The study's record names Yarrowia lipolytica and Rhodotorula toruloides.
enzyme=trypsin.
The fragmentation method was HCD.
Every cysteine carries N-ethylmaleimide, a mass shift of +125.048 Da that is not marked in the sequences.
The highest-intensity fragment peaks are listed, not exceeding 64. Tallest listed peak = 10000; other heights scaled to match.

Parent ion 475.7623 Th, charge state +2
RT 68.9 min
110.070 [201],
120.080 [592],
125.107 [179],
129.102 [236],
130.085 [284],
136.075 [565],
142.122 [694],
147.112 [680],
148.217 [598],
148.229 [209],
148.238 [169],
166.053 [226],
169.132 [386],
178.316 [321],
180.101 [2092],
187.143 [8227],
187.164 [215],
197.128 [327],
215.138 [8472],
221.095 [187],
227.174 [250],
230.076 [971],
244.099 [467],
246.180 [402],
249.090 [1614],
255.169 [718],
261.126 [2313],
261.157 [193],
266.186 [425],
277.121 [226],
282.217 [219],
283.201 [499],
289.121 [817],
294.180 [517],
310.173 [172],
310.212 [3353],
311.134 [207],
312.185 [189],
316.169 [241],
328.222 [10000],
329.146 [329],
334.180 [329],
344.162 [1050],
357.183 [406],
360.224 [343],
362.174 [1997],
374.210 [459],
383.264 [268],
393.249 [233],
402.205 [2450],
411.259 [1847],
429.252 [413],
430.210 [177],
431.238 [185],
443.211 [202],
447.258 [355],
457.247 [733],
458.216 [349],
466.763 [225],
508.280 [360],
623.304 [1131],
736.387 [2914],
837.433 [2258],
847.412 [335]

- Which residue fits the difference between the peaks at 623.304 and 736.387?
  Delta = 113.083; match: leucine or isoleucine (L/I) (residue mass 113.084).

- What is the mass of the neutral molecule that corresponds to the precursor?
  (m/z − 1.00728) × 2 = 949.510 Da.

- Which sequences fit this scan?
  LTIDDVFK (confidence 0.99)

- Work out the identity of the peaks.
  120.080	imm F
129.102	y1-H2O
130.085	y1-NH3
147.112	y1
187.143	a2
197.128	b2-H2O
215.138	b2
294.180	y2
310.212	b3-H2O
328.222	b3
393.249	y3
443.211	int(IDDV)
508.280	y4
623.304	y5
736.387	y6
837.433	y7

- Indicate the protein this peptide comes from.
  3-hydroxyisobutyryl-CoA hydrolase (FGENESH: predicted gene_7.106, A0A0K3CH59, Rhodotorula toruloides), residues 373 to 380; the same sequence is also encoded elsewhere (other genes: 2).

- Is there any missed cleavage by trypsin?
  None were missed.

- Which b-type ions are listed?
  b2 and b3.